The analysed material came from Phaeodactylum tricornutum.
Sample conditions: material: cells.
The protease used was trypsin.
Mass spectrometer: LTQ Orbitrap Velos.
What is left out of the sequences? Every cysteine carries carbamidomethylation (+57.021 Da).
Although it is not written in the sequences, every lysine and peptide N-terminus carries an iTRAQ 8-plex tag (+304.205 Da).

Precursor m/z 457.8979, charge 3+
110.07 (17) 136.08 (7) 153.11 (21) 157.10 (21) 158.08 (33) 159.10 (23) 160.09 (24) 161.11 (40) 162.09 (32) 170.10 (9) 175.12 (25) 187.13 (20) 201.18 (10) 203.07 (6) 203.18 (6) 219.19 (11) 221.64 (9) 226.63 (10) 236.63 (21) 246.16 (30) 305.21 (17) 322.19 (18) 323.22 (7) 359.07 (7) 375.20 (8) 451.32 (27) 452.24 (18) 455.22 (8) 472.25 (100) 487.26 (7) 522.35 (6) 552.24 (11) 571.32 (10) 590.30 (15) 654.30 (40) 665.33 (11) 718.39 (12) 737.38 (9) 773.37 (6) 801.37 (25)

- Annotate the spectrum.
  175.12: y1+
203.07: internal SD
236.63: y4++
246.16: y2+
375.20: y3+
452.24: b1+
455.22: y4-NH3+
472.25: y4+
571.32: y5+
654.30: b3+
718.39: y6+
737.38: b4-CH4SO+
801.37: b4+

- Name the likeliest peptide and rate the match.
  M[Oxidation]SDFVPEAR
Certainty: 99%

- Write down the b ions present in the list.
  b1, b3 and b4.

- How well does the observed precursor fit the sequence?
  -6.4 ppm, based on a calculated m/z of 457.9008.

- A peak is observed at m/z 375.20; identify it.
  The signal at m/z 375.20 corresponds to y3+, namely the last 3 residues (EAR), charge 1+.

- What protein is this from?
  Carboxy-lyase (PHATRDRAFT_56476, B7G2T9), residues 500 to 508.